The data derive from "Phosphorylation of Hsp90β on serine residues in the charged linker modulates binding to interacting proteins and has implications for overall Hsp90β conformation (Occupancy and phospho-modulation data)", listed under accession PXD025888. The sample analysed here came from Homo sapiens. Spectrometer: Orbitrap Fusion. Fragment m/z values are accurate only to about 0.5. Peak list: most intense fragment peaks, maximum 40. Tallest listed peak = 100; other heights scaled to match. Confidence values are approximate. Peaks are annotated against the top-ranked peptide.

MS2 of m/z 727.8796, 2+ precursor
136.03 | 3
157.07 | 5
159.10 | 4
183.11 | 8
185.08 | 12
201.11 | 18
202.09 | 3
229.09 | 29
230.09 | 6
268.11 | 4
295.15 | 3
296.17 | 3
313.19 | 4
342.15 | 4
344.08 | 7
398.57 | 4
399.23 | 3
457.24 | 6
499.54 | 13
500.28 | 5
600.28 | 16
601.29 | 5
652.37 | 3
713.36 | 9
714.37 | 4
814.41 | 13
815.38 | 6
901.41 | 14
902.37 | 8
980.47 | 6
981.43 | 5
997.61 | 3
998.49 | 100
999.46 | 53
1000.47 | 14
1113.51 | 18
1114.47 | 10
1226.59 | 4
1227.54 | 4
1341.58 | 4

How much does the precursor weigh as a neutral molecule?
1453.745 Da, calculated as (m/z − 1.00728) × 2.

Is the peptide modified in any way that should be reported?
Yes, it carries a heavy SILAC label on R12.

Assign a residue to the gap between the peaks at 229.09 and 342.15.
Observed difference: 113.06. Matching residue: leucine or isoleucine (L/I). Residue mass: 113.08.

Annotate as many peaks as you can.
[(159.10, "immonium W"), (185.08, "y(1)"), (201.11, "a(2)"), (229.09, "b(2)"), (295.15, "y(2)-H2O"), (296.17, "y(2)-NH3"), (313.19, "y(2)"), (342.15, "b(3)"), (457.24, "b(4)"), (499.54, "y(8) 2+"), (600.28, "y(4)"), (601.29, "y(4) isotope"), (713.36, "y(5)"), (814.41, "y(6)"), (815.38, "y(6) isotope"), (901.41, "y(7)"), (902.37, "y(7) isotope"), (980.47, "y(8)-H2O"), (998.49, "y(8)"), (999.46, "y(8) isotope"), (1113.51, "y(9)"), (1114.47, "y(9) isotope"), (1226.59, "y(10)"), (1227.54, "y(10) isotope"), (1341.58, "y(11)")]

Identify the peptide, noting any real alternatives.
LDIDPSTITWQR(+10)
Assignment confidence: confident, 99%